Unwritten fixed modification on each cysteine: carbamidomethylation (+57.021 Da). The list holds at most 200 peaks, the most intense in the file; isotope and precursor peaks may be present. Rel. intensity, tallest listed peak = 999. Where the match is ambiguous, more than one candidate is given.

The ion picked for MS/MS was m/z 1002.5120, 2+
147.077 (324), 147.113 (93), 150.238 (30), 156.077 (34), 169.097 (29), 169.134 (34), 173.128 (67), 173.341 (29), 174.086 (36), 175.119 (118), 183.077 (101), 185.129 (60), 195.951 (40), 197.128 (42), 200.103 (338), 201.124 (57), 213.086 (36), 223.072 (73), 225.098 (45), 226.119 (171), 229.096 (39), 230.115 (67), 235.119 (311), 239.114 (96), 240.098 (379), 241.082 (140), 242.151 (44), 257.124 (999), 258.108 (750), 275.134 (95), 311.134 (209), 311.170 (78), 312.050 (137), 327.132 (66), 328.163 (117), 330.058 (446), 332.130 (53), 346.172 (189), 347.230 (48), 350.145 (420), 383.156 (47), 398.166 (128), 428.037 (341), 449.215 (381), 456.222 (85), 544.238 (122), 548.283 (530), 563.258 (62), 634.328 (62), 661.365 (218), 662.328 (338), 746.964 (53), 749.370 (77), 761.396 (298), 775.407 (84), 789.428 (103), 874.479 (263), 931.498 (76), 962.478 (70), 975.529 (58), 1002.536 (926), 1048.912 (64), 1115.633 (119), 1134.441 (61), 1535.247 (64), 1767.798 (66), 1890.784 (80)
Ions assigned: 147.077 y1 | 242.151 int. LGA | 257.124 y2-H2O | 258.108 y2-NH3 | 275.134 y2 | 311.170 b4 | 328.163 y3-H2O | 346.172 y3 | 350.145 int. PHD | 449.215 int. VPHD | 456.222 y4-H2O | 548.283 int. PHDVV | 563.258 b6 | 634.328 a7 | 661.365 int. PHDVVL | 662.328 b7 | 761.396 b8 | 874.479 b9 | 931.498 b10 | 1115.633 b12
Proposed sequence: GGVPHDVVLGAIADTQQAQQ, 99%
PTMs: none; Molecular formula: C85H138N26O30; Calculated mass: 2003.0072 Da; Share of listed intensity explained: 49%; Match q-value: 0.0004; Measured neutral mass: 2003.009 Da; Order not fixed by the main ion series: G1-P4, H5-D6, A11-I12, A13-Q17

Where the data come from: The digest was prepared with trypsin.